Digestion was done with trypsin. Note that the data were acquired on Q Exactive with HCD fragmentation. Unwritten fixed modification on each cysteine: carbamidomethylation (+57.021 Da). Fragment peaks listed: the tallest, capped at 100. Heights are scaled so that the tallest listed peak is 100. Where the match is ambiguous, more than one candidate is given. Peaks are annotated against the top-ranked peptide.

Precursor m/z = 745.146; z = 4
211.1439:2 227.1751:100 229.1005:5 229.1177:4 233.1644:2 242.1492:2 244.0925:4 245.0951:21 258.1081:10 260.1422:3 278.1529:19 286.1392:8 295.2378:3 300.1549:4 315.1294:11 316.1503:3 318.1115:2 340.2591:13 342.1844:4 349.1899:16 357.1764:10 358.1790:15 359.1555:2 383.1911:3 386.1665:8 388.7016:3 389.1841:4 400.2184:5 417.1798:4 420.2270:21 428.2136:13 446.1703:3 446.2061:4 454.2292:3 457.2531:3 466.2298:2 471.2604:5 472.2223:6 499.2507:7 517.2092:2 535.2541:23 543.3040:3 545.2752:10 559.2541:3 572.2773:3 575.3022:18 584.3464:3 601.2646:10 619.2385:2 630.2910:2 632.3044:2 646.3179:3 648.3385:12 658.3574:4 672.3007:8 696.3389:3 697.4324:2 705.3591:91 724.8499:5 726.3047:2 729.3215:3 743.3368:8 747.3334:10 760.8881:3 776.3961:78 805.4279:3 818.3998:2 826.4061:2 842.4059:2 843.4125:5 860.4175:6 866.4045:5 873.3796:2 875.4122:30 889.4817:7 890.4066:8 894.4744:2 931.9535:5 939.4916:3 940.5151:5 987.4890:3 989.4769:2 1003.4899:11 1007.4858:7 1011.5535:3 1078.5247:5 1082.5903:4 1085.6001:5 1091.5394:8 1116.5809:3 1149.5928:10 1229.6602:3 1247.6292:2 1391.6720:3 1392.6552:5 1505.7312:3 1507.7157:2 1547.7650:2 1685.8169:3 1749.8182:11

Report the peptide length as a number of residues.
Residue count: 28.

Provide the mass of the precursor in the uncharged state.
The value is 2976.555 Da, the product of (m/z − 1.00728) and 4.

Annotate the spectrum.
b2: 227.1751
y7: 705.3591
y8: 776.3961
y5: 535.2541
y4: 420.2270
int PM[Oxidation]: 245.0951
y2: 278.1529
y3: 349.1899
int IPM[Oxidation]: 358.1790
int INEA: 428.2136
b3: 340.2591
y6: 648.3385
int NEA: 315.1294
int INE: 357.1764
int PM[Oxidation]INE: 601.2646
int DAA: 258.1081
int NEAA: 386.1665
int EGV: 286.1392
y11: 1091.5394
int PM[Oxidation]INEA: 672.3007
y9: 889.4817
int PM[Oxidation]IN: 472.2223
int LIPM[Oxidation]: 471.2604
b8: 940.5151
int DI: 229.1177
int NE: 244.0925
int KMEG: 446.2061
int KME: 389.1841
b10: 1082.5903
int MEGV: 417.1798
int DIA: 300.1549
b9: 1011.5535
int SDI: 316.1503
b11: 1229.6602
y2-H2O: 260.1422
b5: 584.3464
y8++: 388.7016
y10-NH3: 987.4890
int IP: 211.1439
int GVSD: 359.1555
y13: 1247.6292
int MEG: 318.1115
int IAG: 242.1492
b6: 697.4324
y15: 1507.7157
y16++: 818.3998
b16++: 894.4744

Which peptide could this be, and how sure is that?
* ILIPM[Oxidation]INEAAFIKMEGVSDIAGIDAAMK: 99%

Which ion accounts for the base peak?
The m/z 227.1751 peak is b2, meaning the first 2 residues (IL), charge 1+.

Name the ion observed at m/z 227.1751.
m/z: 227.1751 | Ion: b2 | Description: the first 2 residues (IL), charge 1+